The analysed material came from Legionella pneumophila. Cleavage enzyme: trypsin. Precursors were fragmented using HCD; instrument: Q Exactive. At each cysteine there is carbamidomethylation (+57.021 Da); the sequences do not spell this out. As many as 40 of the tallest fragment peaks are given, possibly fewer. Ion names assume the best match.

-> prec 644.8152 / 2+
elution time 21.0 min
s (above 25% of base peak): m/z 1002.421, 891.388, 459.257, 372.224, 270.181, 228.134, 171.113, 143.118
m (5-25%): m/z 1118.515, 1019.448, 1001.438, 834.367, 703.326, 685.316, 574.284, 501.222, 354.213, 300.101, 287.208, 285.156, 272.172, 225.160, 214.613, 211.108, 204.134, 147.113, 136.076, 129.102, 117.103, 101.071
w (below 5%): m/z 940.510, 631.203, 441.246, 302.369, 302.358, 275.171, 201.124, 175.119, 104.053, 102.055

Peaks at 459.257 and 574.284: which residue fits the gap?
Gap: 115.027 | Match: aspartate (D) | Residue mass: 115.027

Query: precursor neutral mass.
Neutral mass: 1287.616 Da; formula: (m/z − 1.00728) × 2.

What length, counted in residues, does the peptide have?
Peptide length = 13 residues.

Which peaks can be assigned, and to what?
147.113 (y1 +K) | 204.134 (y2 +G) | 275.171 (y3 +A) | 372.224 (y4 +P) | 459.257 (y5 +S) | 574.284 (y6 +D) | 703.326 (y7 +E) | 834.367 (y8 +M) | 891.388 (y9 +G) | 1019.448 (y10 +Q) | 1118.515 (y11 +V) | 171.113 (b2 +GL) | 270.181 (b3 +V) | 129.102 (y1-H2O) | 354.213 (y4-H2O) | 441.246 (y5-H2O) | 685.316 (y7-H2O) | 1001.438 (y10-H2O) | 1002.421 (y10-NH3) | 501.222 (y10-H2O++) | 143.118 (a2) | 228.134 (internal VQ) | 285.156 (internal VQG) | 101.071 (imm(Q)) | 102.055 (imm(E)) | 104.053 (imm(M))

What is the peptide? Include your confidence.
GLVQGMEDSPAGK (99%)

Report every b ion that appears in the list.
b2 and b3.

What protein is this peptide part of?
Elongation factor G (fusA, Q5ZYP6), residues 632 to 644.

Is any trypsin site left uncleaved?
No, none.